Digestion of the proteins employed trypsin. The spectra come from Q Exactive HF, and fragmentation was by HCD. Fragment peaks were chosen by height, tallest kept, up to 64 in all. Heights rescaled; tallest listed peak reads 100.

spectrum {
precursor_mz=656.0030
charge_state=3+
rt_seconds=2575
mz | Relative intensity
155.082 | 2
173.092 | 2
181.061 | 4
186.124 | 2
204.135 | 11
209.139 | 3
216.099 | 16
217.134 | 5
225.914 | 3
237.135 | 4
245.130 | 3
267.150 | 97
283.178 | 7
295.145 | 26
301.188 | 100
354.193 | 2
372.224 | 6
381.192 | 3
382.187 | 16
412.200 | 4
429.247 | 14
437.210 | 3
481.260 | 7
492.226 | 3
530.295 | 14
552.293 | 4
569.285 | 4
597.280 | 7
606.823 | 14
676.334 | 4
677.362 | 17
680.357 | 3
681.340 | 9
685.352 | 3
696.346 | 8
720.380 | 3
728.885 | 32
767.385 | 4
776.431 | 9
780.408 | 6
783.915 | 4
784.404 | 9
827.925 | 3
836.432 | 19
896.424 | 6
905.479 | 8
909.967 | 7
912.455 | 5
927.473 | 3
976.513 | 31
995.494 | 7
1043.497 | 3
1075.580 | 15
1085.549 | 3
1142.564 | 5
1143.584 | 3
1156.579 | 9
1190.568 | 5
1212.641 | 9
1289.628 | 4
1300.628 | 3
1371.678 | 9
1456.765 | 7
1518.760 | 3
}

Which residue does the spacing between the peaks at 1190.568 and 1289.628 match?
Peak-to-peak difference 99.060; matches valine (V), residue mass 99.068.

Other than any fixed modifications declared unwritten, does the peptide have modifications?
Negative.

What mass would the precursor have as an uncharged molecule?
1964.987 Da, i.e. (m/z − 1.00728) × 3.

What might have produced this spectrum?
1) FFSQPFHVAEVFTGAPGK | 99%

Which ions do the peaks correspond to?
ion	m/z
internal PG	155.082
y_2-H2O	186.124
y_2	204.135
internal HV-CO	209.139
internal SQ	216.099
internal PF-CO	217.134
internal HV	237.135
internal PF	245.130
a_2	267.150
y_3-H2O	283.178
b_2	295.145
y_3	301.188
y_4	372.224
internal PFH	382.187
y_5	429.247
b_7-H2O²⁺	437.210
internal PFHV	481.260
b_4-H2O	492.226
y_6	530.295
internal PFHVA	552.293
y_12²⁺	606.823
y_7	677.362
y_13²⁺	680.357
internal PFHVAE	681.340
y_14²⁺	728.885
y_8	776.431
y_15-H2O²⁺	783.915
y_15-NH3²⁺	784.404
y_16-NH3²⁺	827.925
y_16²⁺	836.432
y_9	905.479
y_17²⁺	909.967
y_10	976.513
y_11	1075.580
b_10	1190.568
y_12	1212.641
b_11	1289.628
y_14	1456.765

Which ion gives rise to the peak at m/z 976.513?
The peak at m/z 976.513 is assigned to y_10, which represents the last 10 residues (AEVFTGAPGK), charge 1+.

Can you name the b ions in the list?
b2, b10 and b11.

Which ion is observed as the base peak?
The ion observed at m/z 301.188 is y_3. It represents the last 3 residues (PGK), charge 1+.